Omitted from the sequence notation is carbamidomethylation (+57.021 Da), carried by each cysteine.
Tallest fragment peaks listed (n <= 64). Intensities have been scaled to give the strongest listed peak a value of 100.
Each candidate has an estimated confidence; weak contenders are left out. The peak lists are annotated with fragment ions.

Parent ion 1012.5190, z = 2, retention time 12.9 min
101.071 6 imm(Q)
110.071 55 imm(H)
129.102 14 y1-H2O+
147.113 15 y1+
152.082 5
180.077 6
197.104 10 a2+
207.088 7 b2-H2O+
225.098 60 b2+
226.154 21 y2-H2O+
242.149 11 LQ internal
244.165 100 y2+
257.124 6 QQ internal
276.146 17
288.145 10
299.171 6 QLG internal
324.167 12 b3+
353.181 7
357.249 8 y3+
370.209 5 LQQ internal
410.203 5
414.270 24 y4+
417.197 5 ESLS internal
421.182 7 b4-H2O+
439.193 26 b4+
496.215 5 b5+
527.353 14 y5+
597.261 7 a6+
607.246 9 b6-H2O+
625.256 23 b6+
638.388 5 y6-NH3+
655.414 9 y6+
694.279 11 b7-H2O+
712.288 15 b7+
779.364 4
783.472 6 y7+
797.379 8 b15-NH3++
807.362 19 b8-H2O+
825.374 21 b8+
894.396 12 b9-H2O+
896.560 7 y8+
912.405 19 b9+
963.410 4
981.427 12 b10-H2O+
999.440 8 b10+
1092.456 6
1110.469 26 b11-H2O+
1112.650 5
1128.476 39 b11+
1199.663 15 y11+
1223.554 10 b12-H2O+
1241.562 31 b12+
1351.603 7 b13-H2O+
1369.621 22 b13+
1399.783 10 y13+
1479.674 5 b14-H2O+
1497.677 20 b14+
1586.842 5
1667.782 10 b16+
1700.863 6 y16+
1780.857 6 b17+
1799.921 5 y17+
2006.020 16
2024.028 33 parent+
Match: HSVDGESLSSELQQLGLPK
Certainty: confident, 99%
Other contenders: nothing close
Modifications: none; Formula: C86H142N24O32; Precursor error: +0.6 ppm; Share of listed intensity explained: 90%; Bond coverage: 17 of 18; Order taken from the database: H1-S2

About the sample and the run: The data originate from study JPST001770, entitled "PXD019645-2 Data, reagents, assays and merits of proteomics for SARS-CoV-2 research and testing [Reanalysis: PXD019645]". Digestion: trypsin. Instrument = Orbitrap Fusion Lumos.